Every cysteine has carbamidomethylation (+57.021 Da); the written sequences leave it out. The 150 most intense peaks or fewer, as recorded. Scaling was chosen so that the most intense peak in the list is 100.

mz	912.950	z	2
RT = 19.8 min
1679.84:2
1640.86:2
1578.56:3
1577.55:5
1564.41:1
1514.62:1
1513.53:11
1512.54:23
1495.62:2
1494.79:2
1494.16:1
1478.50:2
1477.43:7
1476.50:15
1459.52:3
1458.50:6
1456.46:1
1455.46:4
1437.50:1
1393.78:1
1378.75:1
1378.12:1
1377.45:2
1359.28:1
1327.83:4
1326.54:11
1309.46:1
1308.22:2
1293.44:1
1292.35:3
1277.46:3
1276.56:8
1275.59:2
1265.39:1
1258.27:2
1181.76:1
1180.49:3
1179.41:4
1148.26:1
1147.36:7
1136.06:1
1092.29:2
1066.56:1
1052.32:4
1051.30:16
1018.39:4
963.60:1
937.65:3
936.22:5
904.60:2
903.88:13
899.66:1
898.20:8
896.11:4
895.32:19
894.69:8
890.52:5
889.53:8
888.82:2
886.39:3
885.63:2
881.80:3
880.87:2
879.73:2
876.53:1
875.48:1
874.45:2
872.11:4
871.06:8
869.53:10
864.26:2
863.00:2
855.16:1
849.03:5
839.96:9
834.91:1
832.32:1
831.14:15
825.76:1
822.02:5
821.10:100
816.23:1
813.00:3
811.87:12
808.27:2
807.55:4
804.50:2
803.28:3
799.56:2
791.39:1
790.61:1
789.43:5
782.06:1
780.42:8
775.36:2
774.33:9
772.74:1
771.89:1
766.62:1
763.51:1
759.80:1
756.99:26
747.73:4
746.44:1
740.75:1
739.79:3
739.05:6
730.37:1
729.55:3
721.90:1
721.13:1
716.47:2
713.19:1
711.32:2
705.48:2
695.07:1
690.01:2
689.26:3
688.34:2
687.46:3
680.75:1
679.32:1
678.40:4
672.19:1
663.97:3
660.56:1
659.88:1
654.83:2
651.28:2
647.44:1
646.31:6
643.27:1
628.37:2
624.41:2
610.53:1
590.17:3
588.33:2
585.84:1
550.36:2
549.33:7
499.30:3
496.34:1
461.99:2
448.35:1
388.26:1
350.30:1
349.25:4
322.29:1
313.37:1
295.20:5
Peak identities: 349.25 (y3 +TTK) | 549.33 (y5 +TV) | 678.40 (y6 +E) | 936.22 (y8 +EE) | 1051.30 (y9 +D) | 1179.41 (y10 +K) | 590.17 (y10++) | 1326.54 (y11 +F) | 663.97 (y11++) | 1455.46 (y12 +E) | 1512.54 (y13 +G) | 756.99 (y13++) | 821.10 (y14++ +K) | 869.53 (y15++ +P) | 499.30 (b5) | 646.31 (b6 +F) | 774.33 (b7 +K) | 889.53 (b8 +D) | 1018.39 (b9 +E) | 1147.36 (b10 +E) | 1276.56 (b11 +E) | 1377.45 (b12 +T) | 1476.50 (b13 +V) | 1577.55 (b14 +T) | 839.96 (b15++ +T) | 811.87 (y14-H2O++) | 295.20 (b3-H2O) | 1458.50 (b13-H2O) | 780.42 (b14-H2O++) | 903.88 (precursor-H2O++) | 350.30 (y3 isotope) | 550.36 (y5 isotope) | 647.44 (b6 isotope) | 679.32 (y6 isotope) | 775.36 (b7 isotope) | 890.52 (b8 isotope) | 1052.32 (y9 isotope) | 1148.26 (b10 isotope) | 1180.49 (y10 isotope) | 1277.46 (b11 isotope) | 1456.46 (y12 isotope) | 1477.43 (b13 isotope) | 1513.53 (y13 isotope) | 1578.56 (b14 isotope)
Best candidate: SPKGEFKDEEETVTTK, probability 0.99
Mods: none
Monoisotopic mass: 1823.8789 Da
Intensity explained: 61%
Backbone bonds with an ion: 15 of 15
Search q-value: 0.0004
Protein match: Clathrin interactor 1 (CLINT1, Q14677)
Protein's organism: Homo sapiens
Neutral mass: 1823.885 Da
Stretches of unproven order: none

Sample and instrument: The analysed material came from Homo sapiens. Experimental condition: material: cultured cells; health: colorectal cancer; mixed cell lines: SW480 (non-metastatic) and SW620 (metastatic). Proteolysis was carried out with trypsin. Acquisition instrument: LTQ Orbitrap Velos. Fragments were measured at unit resolution, so match them within 0.5 m/z.